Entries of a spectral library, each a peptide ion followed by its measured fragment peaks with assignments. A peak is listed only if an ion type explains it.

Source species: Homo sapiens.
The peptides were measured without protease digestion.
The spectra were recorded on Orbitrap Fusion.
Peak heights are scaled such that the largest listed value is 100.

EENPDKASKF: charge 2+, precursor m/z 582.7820
(102.055,12) <a1>
(120.081,18) <immonium F>
(166.087,15) <y1>
(213.088,24) <int. PD>
(216.135,11) <int. SK>
(231.098,32) <a2>
(241.083,26) <b2-H2O>
(259.093,24) <b2>
(294.182,11) <y2>
(341.183,20) <int. PDK>
(355.125,18) <b3-H2O>
(381.214,8) <y3>
(412.220,22) <int. PDKA>
(415.267,8) <int. KASK>
(452.252,10) <y4>
(453.738,7) <y8++>
(499.252,17) <int. PDKAS>
(580.347,23) <y5>
(627.348,43) <int. PDKASK>
(695.374,16) <y6>
(766.340,16) <b7-H2O>
(774.415,8) <y7-H2O>
(792.427,100) <y7>
(853.372,10) <b8-H2O>
(906.469,24) <y8>
(999.480,16) <b9>
Estimated probability: 99%

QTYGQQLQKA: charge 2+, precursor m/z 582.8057
(101.070,28) <a1>
(136.076,100) <immonium Y>
(202.119,15) <a2>
(212.103,25) <b2-H2O>
(218.150,70) <y2>
(242.150,16) <int. QL>
(314.147,22) <int. GQQ>
(328.199,22) <y3-H2O>
(329.182,28) <y3-NH3>
(346.209,14) <y3>
(349.151,23) <int. YGQ>
(376.151,16) <b3-NH3>
(427.231,17) <int. GQQL>
(432.189,14) <b4-H2O>
(433.173,20) <b4-NH3>
(459.293,21) <y4>
(477.210,15) <int. YGQQ>
(560.246,35) <b5-H2O>
(570.326,19) <y5-NH3>
(573.800,28) <p-H2O++>
(587.352,21) <y5>
(688.306,72) <b6-H2O>
(689.290,20) <b6-NH3>
(755.406,28) <y7-NH3>
(772.432,69) <y7>
(801.391,45) <b7-H2O>
(929.448,50) <b8-H2O>
(935.498,54) <y8>
(1036.543,15) <y9>
Estimated probability: 99%

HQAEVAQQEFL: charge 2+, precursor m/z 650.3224
(110.071,12) <immonium H>
(120.081,94) <immonium F>
(266.125,18) <b2>
(279.170,21) <y2>
(318.659,15) <b6++>
(466.204,29) <b4>
(565.274,100) <b5>
(636.312,59) <b6>
(764.369,33) <b7>
(892.422,18) <b8>
(1021.467,21) <b9>
Estimated probability: 99%

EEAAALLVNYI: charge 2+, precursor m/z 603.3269
(136.076,100) <immonium Y>
(214.119,25) <int. VN>
(231.097,8) <a2>
(241.082,17) <b2-H2O>
(259.092,9) <b2>
(295.166,15) <y2>
(312.119,17) <b3-H2O>
(330.129,14) <b3>
(383.157,34) <b4-H2O>
(454.193,35) <b5-H2O>
(567.276,21) <b6-H2O>
(585.289,33) <b6>
(698.374,37) <b7>
Estimated probability: 99%

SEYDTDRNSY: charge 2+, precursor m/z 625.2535
(136.076,54) <immonium Y>
(189.087,58) <a2>
(217.083,43) <b2>
(539.259,13) <y4>
(654.289,10) <y5>
(755.335,79) <y6>
(852.350,21) <y7-H2O>
(853.331,8) <y7-NH3>
(870.360,95) <y7>
(1015.413,11) <y8-H2O>
(1016.404,11) <y8-NH3>
(1033.425,100) <y8>
Estimated probability: 99%